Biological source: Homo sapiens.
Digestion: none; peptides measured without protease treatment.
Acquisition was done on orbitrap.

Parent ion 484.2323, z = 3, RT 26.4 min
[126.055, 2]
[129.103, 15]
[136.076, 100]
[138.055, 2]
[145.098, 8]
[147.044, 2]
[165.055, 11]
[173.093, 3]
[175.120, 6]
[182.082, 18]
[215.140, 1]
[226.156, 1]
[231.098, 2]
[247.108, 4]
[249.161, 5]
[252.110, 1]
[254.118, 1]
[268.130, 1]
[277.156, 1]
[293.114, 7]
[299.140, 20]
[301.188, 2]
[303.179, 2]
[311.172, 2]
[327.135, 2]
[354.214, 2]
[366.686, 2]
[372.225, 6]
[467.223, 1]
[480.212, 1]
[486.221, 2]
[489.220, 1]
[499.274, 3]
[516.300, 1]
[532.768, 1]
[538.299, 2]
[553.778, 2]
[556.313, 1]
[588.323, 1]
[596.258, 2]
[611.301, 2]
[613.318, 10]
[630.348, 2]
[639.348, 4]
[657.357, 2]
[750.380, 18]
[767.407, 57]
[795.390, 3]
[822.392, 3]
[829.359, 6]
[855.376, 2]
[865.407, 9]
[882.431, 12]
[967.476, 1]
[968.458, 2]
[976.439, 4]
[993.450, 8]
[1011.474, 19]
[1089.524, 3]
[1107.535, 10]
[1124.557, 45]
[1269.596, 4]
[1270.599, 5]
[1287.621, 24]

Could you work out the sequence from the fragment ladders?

The precursor appears at m/z 484.2323 with charge 3+; its neutral mass is 1449.675 Da.

The y ions, taken from the C-terminus, build up from water plus a proton (19.018):
y1 175.120: +156.102 = R
y2 303.179: +128.059 = Q
y4 516.300: +213.121 = a gap that fits G + R, or N + V (order open)
y5 630.348: +114.048 = N
y6 767.407: +137.059 = H
y7 882.431: +115.024 = D
y8 1011.474: +129.043 = E
y9 1124.557: +113.083 = L/I
y10 1287.621: +163.064 = Y
Interval from the last y ion to the full peptide (MH+): 163.06 = Y

Together the steps give YYLEDHN[213.121]QR, with each open stretch written as its mass. L = Leu or Ile.

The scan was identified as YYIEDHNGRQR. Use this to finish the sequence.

- GR: calculated 213.123, observed 213.121
Peptide mass: 1449.675 Da (calculated).

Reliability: confident
Interpreted peaks:
immonium Y: 136.076
y1: 175.120
int(YI-CO): 249.161
int(HN): 252.110
int(YI): 277.156
a2: 299.140
y2: 303.179
b2: 327.135
y4-NH3: 499.274
y4: 516.300
y9-H2O^2: 553.778
y5-NH3: 613.318
y5: 630.348
y6-NH3: 750.380
y6: 767.407
y7-NH3: 865.407
y7: 882.431
y8: 1011.474
y9-NH3: 1107.535
y9: 1124.557
y10-NH3: 1270.599
y10: 1287.621